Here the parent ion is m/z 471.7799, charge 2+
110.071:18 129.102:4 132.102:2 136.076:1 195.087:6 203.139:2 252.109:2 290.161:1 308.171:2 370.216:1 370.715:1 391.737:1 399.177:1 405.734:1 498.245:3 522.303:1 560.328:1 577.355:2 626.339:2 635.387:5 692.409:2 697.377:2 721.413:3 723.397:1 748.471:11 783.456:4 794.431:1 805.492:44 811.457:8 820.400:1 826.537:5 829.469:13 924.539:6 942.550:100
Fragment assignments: 132.102 y1, 203.139 y2, 522.303 y4, 635.387 y5, 748.471 y6, 805.492 y7, 195.087 b2, 308.171 b3, 577.355 b5, 370.715 b6^2+, 811.457 b7, 290.161 b3-H2O, 560.328 b5-NH3, 723.397 b6-NH3, 794.431 b7-NH3, 783.456 a7, 942.550 p, 110.071 H immonium, 136.076 Y immonium
Best match: HGLLRYAL - almost certain, 99%
Modifications: none; Calculated mass: 941.5447 Da; Precursor mass error: +0.6 ppm; Share of listed intensity explained: 82%; Bond coverage: 7 of 7; Precursor neutral mass: 941.545 Da; Order taken from the database: none

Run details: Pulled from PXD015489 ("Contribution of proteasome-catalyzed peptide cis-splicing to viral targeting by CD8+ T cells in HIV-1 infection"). The sample was obtained from Homo sapiens. Sample details: strain: C8166; material: T cell line cells; treatment: uninfected; extract: HLA class I-bound peptides (W6/32 immunoprecipitation). The peptides went into the measurement without being digested by a protease. The mass spectrometer used for acquisition was Orbitrap Fusion Lumos.